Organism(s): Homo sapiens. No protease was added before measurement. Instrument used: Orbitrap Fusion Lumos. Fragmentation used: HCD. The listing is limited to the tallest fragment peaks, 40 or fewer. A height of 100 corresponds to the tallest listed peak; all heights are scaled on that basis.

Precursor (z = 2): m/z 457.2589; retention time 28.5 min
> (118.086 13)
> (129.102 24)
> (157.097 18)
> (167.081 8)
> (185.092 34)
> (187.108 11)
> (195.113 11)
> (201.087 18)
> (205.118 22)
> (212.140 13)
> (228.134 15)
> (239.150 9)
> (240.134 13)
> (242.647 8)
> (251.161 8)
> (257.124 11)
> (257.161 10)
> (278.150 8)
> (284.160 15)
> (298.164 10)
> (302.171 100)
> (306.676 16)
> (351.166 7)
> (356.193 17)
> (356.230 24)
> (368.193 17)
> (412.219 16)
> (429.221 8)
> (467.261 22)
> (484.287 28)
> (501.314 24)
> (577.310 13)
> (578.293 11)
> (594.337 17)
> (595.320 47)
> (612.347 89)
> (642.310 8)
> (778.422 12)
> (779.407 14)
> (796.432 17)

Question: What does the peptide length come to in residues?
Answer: The peptide has 8 residues.

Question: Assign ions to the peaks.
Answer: {"118.086": "y1 +V", "205.118": "y2 +S", "302.171": "y3 +P", "257.161": "b2 +KQ", "356.230": "b3 +V", "484.287": "b4 +Q", "242.647": "b4^2", "612.347": "b5 +Q", "306.676": "b5^2", "796.432": "b7 +PS", "187.108": "y2-H2O", "284.160": "y3-H2O", "412.219": "y4-H2O", "239.150": "b2-H2O", "240.134": "b2-NH3", "467.261": "b4-NH3", "594.337": "b5-H2O", "595.320": "b5-NH3", "298.164": "b5-NH3^2", "778.422": "b7-H2O", "779.407": "b7-NH3", "157.097": "internal PS-CO", "167.081": "internal PS-H2O", "185.092": "internal PS", "228.134": "internal QV", "257.124": "internal QQ", "356.193": "internal QVQ"}

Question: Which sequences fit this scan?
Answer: KQVQQPSV
Assignment confidence: very strong, 99%

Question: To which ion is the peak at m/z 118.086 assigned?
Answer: It is y1 at m/z 118.086: the last residue (V), charge 1+.

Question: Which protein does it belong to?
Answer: Pre-mRNA-splicing regulator WTAP (WTAP, Q15007), residues 98 to 105.

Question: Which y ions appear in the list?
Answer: y1, y2 and y3.

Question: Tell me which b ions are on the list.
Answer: b2, b3, b4, b5 and b7.